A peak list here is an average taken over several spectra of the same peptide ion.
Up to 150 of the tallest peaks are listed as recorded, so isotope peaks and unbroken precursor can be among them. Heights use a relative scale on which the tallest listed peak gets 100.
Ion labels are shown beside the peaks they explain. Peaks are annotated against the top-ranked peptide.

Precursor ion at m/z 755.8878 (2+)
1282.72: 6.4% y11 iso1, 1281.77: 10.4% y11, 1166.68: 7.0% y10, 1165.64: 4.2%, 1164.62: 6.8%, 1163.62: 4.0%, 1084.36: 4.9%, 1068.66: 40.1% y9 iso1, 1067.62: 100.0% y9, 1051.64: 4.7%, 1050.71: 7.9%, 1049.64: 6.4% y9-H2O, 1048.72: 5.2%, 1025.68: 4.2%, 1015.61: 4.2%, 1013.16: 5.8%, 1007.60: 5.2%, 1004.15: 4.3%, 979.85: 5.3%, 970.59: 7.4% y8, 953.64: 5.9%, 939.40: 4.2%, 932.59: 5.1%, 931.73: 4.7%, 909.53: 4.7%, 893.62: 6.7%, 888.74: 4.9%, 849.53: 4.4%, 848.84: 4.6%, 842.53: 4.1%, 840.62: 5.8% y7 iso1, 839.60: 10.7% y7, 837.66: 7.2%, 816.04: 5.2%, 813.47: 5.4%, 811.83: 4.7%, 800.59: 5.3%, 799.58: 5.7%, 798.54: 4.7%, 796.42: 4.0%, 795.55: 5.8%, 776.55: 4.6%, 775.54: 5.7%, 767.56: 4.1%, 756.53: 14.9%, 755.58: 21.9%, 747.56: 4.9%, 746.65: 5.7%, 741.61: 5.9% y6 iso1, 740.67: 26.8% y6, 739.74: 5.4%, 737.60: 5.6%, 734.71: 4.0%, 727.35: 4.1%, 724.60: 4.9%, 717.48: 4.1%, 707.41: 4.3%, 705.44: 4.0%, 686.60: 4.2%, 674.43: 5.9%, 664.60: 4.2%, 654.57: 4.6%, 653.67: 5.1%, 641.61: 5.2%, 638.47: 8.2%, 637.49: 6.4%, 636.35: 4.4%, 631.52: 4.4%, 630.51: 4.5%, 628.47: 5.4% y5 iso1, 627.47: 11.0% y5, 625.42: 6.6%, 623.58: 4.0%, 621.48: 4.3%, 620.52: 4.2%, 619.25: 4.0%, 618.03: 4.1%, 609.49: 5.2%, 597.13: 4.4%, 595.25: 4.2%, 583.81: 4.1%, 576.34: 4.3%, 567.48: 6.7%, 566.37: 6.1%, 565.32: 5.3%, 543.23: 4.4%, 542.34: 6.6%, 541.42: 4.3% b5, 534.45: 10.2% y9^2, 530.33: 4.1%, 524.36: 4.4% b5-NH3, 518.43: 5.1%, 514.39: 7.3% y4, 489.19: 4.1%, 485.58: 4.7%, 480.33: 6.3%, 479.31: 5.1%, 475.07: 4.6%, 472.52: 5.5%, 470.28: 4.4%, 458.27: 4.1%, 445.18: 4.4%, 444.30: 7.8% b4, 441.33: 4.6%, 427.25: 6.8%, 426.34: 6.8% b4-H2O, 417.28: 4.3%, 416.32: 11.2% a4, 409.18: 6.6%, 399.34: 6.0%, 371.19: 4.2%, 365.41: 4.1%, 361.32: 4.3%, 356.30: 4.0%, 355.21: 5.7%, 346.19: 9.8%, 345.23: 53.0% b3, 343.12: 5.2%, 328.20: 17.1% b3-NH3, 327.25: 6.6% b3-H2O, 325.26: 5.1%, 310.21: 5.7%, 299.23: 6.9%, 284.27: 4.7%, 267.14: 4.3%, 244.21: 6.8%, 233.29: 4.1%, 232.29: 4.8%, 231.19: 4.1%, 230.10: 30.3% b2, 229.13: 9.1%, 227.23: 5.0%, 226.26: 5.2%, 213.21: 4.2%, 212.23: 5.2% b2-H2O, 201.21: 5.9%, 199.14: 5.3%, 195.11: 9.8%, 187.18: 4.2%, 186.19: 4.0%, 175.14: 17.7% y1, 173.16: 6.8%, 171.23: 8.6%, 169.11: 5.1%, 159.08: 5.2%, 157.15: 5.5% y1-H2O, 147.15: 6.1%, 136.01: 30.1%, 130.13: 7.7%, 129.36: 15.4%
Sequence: TQDVPMVIISHDR
P(correct): 0.99
Mods: none
Elemental formula: C64H107N19O21S

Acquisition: The biological material was derived from Zea mays. Fragment ions were generated by HCD. Low-resolution MS/MS; allow 0.5 m/z on fragment masses.